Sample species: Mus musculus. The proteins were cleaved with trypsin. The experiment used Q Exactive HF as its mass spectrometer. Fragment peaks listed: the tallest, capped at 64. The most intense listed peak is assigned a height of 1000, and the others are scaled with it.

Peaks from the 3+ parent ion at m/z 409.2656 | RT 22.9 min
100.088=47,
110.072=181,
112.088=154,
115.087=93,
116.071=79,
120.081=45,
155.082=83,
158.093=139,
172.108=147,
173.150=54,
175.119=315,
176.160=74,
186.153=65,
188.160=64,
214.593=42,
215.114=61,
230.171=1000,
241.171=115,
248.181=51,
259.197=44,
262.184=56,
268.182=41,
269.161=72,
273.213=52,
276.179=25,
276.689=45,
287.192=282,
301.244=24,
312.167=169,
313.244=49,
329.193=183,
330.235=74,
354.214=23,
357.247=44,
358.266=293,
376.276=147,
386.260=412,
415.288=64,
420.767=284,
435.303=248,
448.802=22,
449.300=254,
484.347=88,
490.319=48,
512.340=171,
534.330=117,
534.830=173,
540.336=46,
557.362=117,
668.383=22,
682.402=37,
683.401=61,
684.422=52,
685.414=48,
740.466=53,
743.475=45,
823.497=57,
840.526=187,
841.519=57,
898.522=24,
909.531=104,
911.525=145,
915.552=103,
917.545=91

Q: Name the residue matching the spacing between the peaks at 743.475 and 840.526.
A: The separation is 97.051, consistent with proline (P) at residue mass 97.053.

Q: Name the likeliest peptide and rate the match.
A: (tmt)-GVPGK(tmt)PGR
Confidence: 99%

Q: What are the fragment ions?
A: 112.09 immonium R-NH3 | 158.09 y1-NH3 | 175.12 y1 | 215.11 y2-NH3 | 230.17 whole tag | 259.20 a1 | 287.19 b1 | 312.17 y3-NH3 | 329.19 y3 | 358.27 a2 | 386.26 b2 | 420.77 y6 2+ | 449.30 b5 2+ | 512.34 a4 | 540.34 b4 | 743.48 y5 | 823.50 y6-NH3 | 840.53 y6

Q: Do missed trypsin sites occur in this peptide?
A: None present.

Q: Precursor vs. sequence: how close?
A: The theoretical value, m/z 409.2642, yields a relative error of +3.4 ppm.